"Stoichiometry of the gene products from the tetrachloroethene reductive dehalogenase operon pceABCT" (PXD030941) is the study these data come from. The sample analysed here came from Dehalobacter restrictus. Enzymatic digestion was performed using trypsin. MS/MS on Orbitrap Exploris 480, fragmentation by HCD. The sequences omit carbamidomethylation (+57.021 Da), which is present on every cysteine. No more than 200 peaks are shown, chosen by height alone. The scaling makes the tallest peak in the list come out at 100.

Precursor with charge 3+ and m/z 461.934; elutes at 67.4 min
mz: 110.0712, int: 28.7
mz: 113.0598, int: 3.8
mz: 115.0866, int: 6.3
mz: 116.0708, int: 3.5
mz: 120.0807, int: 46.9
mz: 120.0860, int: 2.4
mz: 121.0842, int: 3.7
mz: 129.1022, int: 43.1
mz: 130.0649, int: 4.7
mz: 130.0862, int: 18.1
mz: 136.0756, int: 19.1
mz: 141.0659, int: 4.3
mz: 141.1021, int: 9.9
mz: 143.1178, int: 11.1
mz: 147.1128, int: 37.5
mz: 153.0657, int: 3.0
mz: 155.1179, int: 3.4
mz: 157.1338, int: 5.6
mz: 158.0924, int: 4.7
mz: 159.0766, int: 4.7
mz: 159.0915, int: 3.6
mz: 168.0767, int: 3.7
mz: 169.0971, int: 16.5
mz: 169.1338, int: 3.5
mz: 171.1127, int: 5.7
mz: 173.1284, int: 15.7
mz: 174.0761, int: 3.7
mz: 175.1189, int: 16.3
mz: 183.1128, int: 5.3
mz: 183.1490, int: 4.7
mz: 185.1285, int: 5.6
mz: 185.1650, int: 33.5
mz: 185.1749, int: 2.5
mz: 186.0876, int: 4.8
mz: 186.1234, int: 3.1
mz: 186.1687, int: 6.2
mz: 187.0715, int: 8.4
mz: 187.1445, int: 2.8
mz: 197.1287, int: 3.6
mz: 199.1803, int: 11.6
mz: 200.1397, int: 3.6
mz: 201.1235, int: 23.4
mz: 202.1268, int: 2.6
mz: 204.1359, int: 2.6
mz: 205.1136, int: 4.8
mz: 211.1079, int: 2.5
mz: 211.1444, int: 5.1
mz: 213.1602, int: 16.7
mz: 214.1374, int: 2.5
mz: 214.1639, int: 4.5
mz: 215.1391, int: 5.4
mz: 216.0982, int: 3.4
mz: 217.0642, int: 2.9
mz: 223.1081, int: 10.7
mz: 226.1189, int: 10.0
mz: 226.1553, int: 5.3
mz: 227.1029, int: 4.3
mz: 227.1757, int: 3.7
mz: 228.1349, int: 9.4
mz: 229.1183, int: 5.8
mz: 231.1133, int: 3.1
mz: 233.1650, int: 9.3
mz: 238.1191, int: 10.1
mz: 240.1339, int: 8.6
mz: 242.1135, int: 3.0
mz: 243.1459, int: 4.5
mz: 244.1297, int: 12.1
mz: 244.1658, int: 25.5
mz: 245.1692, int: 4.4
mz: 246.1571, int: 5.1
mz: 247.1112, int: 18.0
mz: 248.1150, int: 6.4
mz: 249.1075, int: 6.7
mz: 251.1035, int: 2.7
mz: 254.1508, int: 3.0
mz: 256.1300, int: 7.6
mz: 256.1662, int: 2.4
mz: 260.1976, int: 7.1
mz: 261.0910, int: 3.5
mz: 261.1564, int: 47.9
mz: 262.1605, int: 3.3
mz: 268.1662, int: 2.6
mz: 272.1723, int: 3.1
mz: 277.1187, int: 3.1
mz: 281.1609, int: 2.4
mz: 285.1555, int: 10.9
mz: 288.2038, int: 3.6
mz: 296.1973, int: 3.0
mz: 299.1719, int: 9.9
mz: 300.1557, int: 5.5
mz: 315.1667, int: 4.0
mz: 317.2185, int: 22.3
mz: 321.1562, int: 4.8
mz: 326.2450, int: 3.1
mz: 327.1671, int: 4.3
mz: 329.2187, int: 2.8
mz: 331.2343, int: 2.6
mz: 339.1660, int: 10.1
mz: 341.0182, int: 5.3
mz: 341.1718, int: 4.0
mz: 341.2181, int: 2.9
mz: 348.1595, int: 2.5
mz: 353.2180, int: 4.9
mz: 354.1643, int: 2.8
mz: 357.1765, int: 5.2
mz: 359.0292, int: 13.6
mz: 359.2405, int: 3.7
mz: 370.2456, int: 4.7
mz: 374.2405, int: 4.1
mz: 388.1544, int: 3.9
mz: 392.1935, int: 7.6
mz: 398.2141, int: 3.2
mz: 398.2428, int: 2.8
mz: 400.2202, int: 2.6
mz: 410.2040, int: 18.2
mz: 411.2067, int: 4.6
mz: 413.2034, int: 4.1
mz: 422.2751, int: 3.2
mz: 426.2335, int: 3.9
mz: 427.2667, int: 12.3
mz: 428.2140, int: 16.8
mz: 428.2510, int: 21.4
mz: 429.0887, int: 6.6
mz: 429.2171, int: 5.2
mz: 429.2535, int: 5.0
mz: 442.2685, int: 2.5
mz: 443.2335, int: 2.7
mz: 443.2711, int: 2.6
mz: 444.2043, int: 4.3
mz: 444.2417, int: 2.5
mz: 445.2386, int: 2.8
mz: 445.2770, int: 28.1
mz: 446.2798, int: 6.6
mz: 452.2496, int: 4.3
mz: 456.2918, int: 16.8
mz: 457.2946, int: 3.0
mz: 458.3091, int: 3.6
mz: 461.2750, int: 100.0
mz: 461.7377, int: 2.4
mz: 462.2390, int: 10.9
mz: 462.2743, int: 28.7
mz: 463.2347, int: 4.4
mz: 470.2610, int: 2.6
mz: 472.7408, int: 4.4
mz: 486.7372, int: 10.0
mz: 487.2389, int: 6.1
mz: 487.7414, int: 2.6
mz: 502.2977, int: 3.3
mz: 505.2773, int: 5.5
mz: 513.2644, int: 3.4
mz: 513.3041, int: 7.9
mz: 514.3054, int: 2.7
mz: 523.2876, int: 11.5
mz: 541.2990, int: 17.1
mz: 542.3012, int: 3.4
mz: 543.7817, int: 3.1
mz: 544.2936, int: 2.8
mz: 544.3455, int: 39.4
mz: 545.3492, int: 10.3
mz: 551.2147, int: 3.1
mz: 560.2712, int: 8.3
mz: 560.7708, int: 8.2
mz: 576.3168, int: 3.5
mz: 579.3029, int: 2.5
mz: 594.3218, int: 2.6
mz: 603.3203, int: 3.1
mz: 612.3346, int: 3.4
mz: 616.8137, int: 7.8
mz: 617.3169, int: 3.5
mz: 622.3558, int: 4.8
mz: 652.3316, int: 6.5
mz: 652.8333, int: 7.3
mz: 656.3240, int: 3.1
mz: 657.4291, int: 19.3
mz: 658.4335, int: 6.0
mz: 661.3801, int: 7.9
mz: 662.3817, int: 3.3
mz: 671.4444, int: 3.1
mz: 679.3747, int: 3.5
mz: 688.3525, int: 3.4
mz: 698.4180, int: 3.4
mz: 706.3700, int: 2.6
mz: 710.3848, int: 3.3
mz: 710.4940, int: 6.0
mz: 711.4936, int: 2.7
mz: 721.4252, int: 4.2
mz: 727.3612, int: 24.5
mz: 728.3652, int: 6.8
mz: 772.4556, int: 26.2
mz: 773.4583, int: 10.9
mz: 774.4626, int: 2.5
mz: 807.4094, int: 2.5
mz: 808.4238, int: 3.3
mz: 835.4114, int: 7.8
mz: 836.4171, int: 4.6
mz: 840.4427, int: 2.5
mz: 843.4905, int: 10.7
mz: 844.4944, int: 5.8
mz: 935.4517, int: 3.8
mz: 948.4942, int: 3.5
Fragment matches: 129.1022 y1-H2O, 130.0862 y1-NH3, 141.1021 a2, 147.1128 y1, 169.0971 b2, 238.1191 int PAS-H2O, 240.1339 b3, 256.1300 int PAS, 260.1976 y2, 285.1555 int VQG, 299.1719 a4, 300.1557 int IAD, 317.2185 y3, 327.1671 b4, 329.2187 y6++, 341.2181 int LVQ, 357.1765 int PAST, 398.2428 int LVQG, 400.2202 a5, 410.2040 b5-H2O, 411.2067 b5-H2O isotope, 427.2667 y4-H2O, 428.2140 b5, 428.2510 y4-NH3, 429.2171 b5 isotope, 429.2535 y4-NH3 isotope, 445.2770 y4, 446.2798 y4 isotope, 470.2610 int PASTI, 513.3041 a6, 514.3054 a6 isotope, 523.2876 b6-H2O, 541.2990 b6, 542.3012 b6 isotope, 544.3455 y5, 545.3492 y5 isotope, 594.3218 b7-H2O, 612.3346 b7, 657.4291 y6, 658.4335 y6 isotope, 727.3612 b8, 728.3652 b8 isotope, 772.4556 y7, 773.4583 y7 isotope, 774.4626 y7 2nd isotope, 840.4427 b9, 843.4905 y8, 844.4944 y8 isotope
Candidate: APASTIADLVQGIK (firm)
Mods: none | Chemical formula: C61H106N16O20 | Calculated monoisotopic mass: 1382.7769 Da | Backbone bonds with an ion: 12 of 13 | Protein match: UDP-glucose 4-epimerase (GQ588_09995, A0A857DKB4) | Observed mass: 1382.780 Da